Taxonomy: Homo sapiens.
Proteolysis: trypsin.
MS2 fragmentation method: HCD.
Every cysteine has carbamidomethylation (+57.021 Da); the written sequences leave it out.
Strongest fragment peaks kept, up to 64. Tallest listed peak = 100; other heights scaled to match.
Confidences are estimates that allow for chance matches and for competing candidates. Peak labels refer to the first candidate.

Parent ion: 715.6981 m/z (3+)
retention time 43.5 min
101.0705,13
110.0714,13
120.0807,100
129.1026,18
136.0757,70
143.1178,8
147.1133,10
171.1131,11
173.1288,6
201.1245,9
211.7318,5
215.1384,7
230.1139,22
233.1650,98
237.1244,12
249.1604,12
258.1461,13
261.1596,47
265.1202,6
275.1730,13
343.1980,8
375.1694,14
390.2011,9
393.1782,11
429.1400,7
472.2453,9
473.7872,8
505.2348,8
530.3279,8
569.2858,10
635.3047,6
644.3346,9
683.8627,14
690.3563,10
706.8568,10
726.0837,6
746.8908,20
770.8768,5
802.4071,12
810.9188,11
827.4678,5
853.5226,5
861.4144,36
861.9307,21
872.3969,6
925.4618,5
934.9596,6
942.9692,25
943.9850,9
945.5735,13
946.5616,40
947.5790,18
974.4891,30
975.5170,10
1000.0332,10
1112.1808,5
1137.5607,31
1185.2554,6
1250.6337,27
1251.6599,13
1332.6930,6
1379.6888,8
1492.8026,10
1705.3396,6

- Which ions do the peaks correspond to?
  y1+ +K at 147.1133, y2+ +Q at 275.1730, y3+ +D at 390.2011, y4+ +D at 505.2348, y7+ +NNK at 861.4144, y8+ +L at 974.4891, y9+ +Y at 1137.5607, y9++ at 569.2858, y10+ +L at 1250.6337, y11+ +E at 1379.6888, y11++ at 690.3563, y12+ +L at 1492.8026, y12++ at 746.8908, y13++ +Q at 810.9188, y15++ +YT at 942.9692, b2+ +FL at 261.1596, y1-H2O+ at 129.1026, y2-NH3+ at 258.1461, y13-NH3++ at 802.4071, a2+ at 233.1650, int TQ at 230.1139, int YT-CO at 237.1244, int YT at 265.1202, int TQL at 343.1980, int YTQ-H2O at 375.1694, int YTQ at 393.1782, int TQLE at 472.2453, Q immonium at 101.0705, F immonium at 120.0807, Y immonium at 136.0757

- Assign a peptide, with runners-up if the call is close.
  FLYTQLELYLNNKDDQK (near certain, 99%)

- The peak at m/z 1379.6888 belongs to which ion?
  The ion y11+ gives the peak at m/z 1379.6888; it corresponds to the last 11 residues (ELYLNNKDDQK), charge 1+.